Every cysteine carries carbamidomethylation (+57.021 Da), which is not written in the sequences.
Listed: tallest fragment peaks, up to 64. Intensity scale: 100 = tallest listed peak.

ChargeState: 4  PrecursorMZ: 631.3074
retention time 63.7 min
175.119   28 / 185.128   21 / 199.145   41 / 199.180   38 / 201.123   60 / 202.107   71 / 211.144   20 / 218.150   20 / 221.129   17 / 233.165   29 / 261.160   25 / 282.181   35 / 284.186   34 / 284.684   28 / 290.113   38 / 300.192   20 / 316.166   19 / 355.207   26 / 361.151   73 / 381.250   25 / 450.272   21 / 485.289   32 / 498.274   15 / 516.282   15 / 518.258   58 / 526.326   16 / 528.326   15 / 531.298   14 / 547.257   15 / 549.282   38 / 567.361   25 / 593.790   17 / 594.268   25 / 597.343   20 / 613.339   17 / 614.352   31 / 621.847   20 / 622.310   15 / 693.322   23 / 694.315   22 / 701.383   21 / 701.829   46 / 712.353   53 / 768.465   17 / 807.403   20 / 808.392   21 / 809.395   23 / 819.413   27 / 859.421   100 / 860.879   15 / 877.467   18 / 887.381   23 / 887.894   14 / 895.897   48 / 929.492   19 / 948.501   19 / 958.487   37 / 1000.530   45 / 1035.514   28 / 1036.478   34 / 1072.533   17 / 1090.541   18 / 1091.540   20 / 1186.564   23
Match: VVTVFSVAD(-h2o)GYSENNVFYGHHAK (70%) / VVTVFS(-h2o)VADGYSENNVFYGHHAK (10%)
These differ only in where the modification sits.
Precursor neutral mass: 2521.200 Da
Assignments (top candidate):
175.119   28 "?" / 185.128   21 "?" / 199.145   41 "b2" / 199.180   38 "?" / 201.123   60 "y2-NH3" / 202.107   71 "?" / 211.144   20 "?" / 218.150   20 "y2" / 221.129   17 "?" / 233.165   29 "?" / 261.160   25 "?" / 282.181   35 "b3-H2O" / 284.186   34 "?" / 284.684   28 "?" / 290.113   38 "?" / 300.192   20 "b3" / 316.166   19 "?" / 355.207   26 "y3" / 361.151   73 "?" / 381.250   25 "b4-H2O" / 450.272   21 "?" / 485.289   32 "?" / 498.274   15 "?" / 516.282   15 "?" / 518.258   58 "?" / 526.326   16 "?" / 528.326   15 "?" / 531.298   14 "?" / 547.257   15 "?" / 549.282   38 "y5" / 567.361   25 "?" / 593.790   17 "y10²⁺" / 594.268   25 "?" / 597.343   20 "?" / 613.339   17 "?" / 614.352   31 "?" / 621.847   20 "?" / 622.310   15 "?" / 693.322   23 "y12-NH3²⁺" / 694.315   22 "?" / 701.383   21 "?" / 701.829   46 "y12²⁺" / 712.353   53 "y6" / 768.465   17 "?" / 807.403   20 "?" / 808.392   21 "y22³⁺" / 809.395   23 "?" / 819.413   27 "?" / 859.421   100 "y7" / 860.879   15 "?" / 877.467   18 "?" / 887.381   23 "y16-NH3²⁺" / 887.894   14 "?" / 895.897   48 "y16²⁺" / 929.492   19 "?" / 948.501   19 "?" / 958.487   37 "y8" / 1000.530   45 "?" / 1035.514   28 "?" / 1036.478   34 "?" / 1072.533   17 "y9" / 1090.541   18 "?" / 1091.540   20 "?" / 1186.564   23 "y10"

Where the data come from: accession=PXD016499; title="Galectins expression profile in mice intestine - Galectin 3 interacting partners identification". Organism: Mus musculus. Sample conditions: strain: C57BL/6; material: jejunum enterocytes. The protease used was trypsin. Acquired with HCD fragmentation.